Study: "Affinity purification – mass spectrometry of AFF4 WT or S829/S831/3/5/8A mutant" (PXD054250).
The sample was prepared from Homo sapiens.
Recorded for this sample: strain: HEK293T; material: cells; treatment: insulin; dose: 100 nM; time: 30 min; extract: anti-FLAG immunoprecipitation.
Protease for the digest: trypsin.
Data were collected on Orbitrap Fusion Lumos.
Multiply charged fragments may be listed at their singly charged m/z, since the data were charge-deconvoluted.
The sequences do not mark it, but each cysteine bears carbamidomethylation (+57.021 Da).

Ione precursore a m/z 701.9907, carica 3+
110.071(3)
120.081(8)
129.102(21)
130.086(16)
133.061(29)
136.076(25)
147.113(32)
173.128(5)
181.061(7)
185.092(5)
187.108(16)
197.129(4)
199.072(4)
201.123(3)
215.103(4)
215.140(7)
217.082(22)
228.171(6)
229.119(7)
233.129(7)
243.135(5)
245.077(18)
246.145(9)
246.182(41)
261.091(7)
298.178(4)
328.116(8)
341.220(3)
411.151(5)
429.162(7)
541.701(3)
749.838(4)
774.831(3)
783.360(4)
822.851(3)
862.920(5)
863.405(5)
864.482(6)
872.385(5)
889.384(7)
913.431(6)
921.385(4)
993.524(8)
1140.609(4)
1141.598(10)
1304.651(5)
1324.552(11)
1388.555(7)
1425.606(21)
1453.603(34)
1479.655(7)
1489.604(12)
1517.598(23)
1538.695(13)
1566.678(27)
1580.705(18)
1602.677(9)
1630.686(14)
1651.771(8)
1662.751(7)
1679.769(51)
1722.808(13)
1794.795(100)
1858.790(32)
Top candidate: no peptide assigned
Neutral mass: 2102.950 Da